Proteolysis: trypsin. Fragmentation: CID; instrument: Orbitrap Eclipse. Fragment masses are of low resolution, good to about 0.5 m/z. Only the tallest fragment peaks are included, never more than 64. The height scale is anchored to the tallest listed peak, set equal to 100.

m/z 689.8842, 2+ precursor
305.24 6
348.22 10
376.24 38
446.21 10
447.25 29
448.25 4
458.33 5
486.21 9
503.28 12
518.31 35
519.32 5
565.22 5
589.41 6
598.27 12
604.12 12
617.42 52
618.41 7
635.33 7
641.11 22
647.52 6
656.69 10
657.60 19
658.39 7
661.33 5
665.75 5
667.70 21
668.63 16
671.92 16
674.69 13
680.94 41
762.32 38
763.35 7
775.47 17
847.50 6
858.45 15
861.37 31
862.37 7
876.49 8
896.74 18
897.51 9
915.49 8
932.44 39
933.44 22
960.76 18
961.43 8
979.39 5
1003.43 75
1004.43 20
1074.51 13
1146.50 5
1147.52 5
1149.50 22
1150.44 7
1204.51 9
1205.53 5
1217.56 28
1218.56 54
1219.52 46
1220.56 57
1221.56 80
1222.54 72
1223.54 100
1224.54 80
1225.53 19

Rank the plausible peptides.
(tmtpro)-AAAVASTGPSSR (confidence 99%)

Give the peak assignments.
y11 1003.43; b4 617.42; precursor-H2O++ 680.94; y10 932.44; b1 376.24; y8 762.32; b3 518.31; y9 861.37; b2 447.25; y11 iso1 1004.43; b6 775.47; b7-H2O 858.45; y5 503.28; y6 604.12; y4 446.21; a1 348.22; y5-NH3 486.21; b11 1204.51; b7 876.49; y8 iso1 763.35; b4 iso1 618.41; y9 iso1 862.37; a4 589.41; b3 iso1 519.32; b11 iso1 1205.53; b2 iso1 448.25

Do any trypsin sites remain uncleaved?
It has none.